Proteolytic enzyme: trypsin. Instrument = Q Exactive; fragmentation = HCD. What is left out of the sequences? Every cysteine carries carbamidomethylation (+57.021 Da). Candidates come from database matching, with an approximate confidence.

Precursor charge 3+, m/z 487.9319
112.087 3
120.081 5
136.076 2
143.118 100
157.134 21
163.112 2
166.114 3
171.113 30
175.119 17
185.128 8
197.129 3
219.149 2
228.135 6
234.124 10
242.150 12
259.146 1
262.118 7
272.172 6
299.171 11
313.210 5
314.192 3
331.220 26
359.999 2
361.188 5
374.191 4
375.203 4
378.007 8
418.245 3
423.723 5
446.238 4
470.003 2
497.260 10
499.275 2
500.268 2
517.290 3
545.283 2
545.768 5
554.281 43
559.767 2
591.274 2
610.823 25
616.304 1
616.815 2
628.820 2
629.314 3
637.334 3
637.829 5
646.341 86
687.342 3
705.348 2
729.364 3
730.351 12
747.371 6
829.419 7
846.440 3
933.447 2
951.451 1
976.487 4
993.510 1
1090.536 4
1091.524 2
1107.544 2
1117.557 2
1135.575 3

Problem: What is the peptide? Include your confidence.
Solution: GIAINFVTEADRR
Conf.: almost certain

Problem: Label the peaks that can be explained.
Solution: 112.087 -> imm(R-NH3); 120.081 -> imm(F); 143.118 -> a2; 157.134 -> internal-IA-CO; 166.114 -> y2^2+; 171.113 -> b2; 175.119 -> y1; 185.128 -> internal-IA; 228.135 -> internal-IN; 234.124 -> internal-NF-CO; 242.150 -> b3; 259.146 -> y4^2+; 262.118 -> internal-NF; 299.171 -> internal-AIN; 313.210 -> y2-H2O; 314.192 -> y2-NH3; 331.220 -> y2; 361.188 -> internal-NFV; 374.191 -> y6^2+; 375.203 -> internal-INF; 423.723 -> y7^2+; 446.238 -> internal-AINF; 497.260 -> y8^2+; 499.275 -> y4-H2O; 545.768 -> y9-NH3^2+; 554.281 -> y9^2+; 610.823 -> y10^2+; 637.334 -> y11-H2O^2+; 637.829 -> y11-NH3^2+; 646.341 -> y11^2+; 729.364 -> y6-H2O; 730.351 -> y6-NH3; 747.371 -> y6; 829.419 -> y7-NH3; 846.440 -> y7; 976.487 -> y8-NH3; 993.510 -> y8; 1090.536 -> y9-NH3; 1107.544 -> y9

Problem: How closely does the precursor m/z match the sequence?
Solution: Expected m/z 487.9318; deviation +0.2 ppm.